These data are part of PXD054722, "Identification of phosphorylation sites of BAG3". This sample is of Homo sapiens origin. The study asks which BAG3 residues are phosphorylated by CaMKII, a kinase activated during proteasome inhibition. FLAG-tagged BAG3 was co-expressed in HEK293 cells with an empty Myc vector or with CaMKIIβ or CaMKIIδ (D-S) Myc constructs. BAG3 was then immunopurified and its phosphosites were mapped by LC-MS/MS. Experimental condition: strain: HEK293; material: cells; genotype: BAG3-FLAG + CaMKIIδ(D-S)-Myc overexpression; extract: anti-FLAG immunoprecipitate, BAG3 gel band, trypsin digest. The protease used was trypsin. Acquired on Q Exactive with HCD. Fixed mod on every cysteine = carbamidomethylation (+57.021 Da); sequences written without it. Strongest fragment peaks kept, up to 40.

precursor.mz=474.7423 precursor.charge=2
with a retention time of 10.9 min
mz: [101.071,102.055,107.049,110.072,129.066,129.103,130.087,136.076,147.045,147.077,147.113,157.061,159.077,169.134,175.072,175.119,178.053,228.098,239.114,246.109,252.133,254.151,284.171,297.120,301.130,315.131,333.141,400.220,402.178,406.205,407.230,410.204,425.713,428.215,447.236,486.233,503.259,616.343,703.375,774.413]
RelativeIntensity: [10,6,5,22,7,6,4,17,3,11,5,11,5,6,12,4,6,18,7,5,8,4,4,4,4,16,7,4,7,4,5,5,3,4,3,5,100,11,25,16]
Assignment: SSASLPSSGR
Estimated confidence: very high
Lower-ranked matches: none in contention
Elemental formula: C37H65N13O16; Monoisotopic mass: 947.4672 Da; Error: +3.0 ppm; Cleavages seen: 6 of 9; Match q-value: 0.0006; Protein: BAG family molecular chaperone regulator 3 (BAG3, O95817); Protein positions: 184-193; Species: Homo sapiens; Peptide ends: one end was not made by the enzyme
Matched peaks: 503.26 is y5, 703.38 is y7, 228.10 is b3-18, 315.13 is b4-18, 774.41 is y8, 175.07 is b2, 616.34 is y6, 147.08 is a2, 157.06 is b2-18, 252.13 is y5^2, 333.14 is b4, 159.08 is internal SA, 246.11 is b3, 486.23 is y5-17, 175.12 is y1, 428.22 is b5-18, 406.21 is y4